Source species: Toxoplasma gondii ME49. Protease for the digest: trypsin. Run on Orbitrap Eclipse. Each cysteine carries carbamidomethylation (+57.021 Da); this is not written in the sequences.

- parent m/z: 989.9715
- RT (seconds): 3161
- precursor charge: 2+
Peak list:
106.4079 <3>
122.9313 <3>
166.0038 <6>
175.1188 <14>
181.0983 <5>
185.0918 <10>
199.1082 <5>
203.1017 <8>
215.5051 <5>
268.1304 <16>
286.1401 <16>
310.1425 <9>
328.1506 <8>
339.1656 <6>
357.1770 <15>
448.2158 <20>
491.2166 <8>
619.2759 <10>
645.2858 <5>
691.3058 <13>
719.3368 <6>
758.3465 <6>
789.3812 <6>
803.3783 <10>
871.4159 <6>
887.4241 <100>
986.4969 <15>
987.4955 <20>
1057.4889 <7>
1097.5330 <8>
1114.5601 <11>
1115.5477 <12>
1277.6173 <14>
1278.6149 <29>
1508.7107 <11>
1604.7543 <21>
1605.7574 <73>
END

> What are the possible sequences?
{"TTTAPTEYQVPVGADASDR": 0.99}

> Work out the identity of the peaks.
175.12: y1, 181.10: internal PT-H2O, 185.09: b2-H2O, 199.11: internal PT, 203.10: b2, 286.14: b3-H2O, 310.14: internal PTE-H2O, 328.15: internal PTE, 357.18: b4-H2O, 448.22: y4, 491.22: internal PTEY, 619.28: internal PTEYQ, 691.31: y7, 887.42: y9, 986.50: y10, 1097.53: y11-NH3, 1114.56: y11, 1277.62: y12, 1604.75: y15